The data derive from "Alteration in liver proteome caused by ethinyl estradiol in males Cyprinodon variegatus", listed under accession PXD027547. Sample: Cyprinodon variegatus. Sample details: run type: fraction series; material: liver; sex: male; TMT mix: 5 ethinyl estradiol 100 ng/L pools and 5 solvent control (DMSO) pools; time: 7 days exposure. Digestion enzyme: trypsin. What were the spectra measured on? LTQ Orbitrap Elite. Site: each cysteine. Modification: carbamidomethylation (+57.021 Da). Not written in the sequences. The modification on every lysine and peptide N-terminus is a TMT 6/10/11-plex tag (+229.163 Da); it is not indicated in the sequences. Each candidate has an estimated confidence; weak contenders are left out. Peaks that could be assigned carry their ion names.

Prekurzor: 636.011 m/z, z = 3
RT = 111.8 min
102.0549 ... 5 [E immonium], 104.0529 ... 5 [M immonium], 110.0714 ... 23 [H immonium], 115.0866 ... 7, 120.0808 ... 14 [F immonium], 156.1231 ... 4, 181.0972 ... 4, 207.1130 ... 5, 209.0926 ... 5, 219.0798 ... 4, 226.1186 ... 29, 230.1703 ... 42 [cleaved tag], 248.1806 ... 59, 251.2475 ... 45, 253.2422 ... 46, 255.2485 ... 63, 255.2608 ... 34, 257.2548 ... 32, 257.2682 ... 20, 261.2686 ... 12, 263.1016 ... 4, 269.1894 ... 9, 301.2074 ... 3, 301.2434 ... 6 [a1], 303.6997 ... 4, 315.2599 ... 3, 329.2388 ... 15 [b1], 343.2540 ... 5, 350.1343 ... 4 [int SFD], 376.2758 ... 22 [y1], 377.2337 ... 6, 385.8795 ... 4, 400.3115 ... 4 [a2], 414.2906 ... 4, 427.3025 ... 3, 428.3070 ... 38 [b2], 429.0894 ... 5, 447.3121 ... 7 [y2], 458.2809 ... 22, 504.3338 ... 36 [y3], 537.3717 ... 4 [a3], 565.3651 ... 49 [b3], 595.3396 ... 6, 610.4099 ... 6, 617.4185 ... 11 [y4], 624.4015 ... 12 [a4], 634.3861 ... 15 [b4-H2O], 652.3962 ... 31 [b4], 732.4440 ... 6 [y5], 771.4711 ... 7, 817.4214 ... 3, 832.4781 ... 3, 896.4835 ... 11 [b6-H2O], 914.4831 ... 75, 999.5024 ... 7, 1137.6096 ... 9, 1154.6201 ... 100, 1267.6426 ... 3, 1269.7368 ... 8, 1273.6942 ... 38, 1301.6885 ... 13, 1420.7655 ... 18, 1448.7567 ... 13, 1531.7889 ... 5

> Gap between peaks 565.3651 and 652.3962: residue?
Spacing 87.0311 -> serine (S), residue mass 87.0320.

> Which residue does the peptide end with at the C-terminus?
Lysine, written K.

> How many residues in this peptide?
13 amino acid residues.

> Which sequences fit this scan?
1) VVHSFDMEDIGAK (very strong)

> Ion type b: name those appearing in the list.
b1, b2, b3 and b4.

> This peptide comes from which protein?
Zgc:110843 (A0A3Q2DCZ6), residues 58 to 70.

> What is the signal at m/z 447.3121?
m/z 447.3121 is y2: the last 2 residues (AK), charge 1+.

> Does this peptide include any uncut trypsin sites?
No missed sites.